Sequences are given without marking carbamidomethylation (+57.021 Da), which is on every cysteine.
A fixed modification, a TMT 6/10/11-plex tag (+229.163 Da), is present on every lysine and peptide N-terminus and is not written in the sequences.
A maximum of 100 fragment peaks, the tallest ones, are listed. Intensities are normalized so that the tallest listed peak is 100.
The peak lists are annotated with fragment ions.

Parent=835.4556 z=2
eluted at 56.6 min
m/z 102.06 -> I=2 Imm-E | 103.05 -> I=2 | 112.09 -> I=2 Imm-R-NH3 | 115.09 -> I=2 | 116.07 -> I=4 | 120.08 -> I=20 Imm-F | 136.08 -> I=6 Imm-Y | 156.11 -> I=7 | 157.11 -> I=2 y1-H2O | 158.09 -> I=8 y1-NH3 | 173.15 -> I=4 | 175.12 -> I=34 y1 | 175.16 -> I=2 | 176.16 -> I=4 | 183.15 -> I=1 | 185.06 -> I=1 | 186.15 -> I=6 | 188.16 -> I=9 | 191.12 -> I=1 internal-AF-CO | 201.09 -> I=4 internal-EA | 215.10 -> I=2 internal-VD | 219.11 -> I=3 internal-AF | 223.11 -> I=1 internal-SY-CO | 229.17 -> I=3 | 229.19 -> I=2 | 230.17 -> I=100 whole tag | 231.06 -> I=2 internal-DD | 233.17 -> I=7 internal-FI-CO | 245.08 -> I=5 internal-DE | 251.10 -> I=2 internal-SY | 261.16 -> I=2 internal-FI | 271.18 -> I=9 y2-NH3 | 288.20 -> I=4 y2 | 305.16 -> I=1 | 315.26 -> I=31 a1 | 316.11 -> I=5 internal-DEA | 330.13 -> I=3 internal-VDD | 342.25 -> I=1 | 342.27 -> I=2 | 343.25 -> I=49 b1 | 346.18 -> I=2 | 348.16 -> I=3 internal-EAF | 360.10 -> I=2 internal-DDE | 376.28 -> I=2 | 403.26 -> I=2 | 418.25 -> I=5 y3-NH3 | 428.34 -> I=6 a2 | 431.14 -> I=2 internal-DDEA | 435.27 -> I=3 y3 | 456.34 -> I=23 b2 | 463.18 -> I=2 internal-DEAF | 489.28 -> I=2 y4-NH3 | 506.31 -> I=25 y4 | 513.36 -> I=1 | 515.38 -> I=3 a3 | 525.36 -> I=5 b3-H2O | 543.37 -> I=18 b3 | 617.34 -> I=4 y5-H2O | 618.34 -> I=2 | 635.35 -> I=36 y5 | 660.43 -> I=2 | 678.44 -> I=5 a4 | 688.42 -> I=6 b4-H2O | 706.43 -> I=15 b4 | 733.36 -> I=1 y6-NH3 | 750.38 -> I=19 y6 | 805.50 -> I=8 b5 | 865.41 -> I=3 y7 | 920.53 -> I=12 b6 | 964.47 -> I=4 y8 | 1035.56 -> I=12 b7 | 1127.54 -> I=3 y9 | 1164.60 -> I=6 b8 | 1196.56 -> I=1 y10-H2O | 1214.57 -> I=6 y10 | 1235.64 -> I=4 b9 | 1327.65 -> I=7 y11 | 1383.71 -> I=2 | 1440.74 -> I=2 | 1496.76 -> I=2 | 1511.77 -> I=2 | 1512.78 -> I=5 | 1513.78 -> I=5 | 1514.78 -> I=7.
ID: LLSYVDDEAFIR
Probability: 0.99
Bond coverage: 11 of 11
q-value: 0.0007
Observed mass: 1668.897 Da
Stretches of unproven order: none

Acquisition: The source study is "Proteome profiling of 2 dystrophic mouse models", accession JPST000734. Organism(s): Mus musculus. Sample conditions: strain: C57BL/6 background; material: tibialis anterior muscle; health: mixed: healthy and Duchenne muscular dystrophy models; time: 80 weeks of age; multiplexed genotypes: wild type, mdx, mdx52 (3 mice each); fraction: IEF fraction 35. The protein sample was treated with trypsin for digestion. Instrument and fragmentation method: Q Exactive, HCD.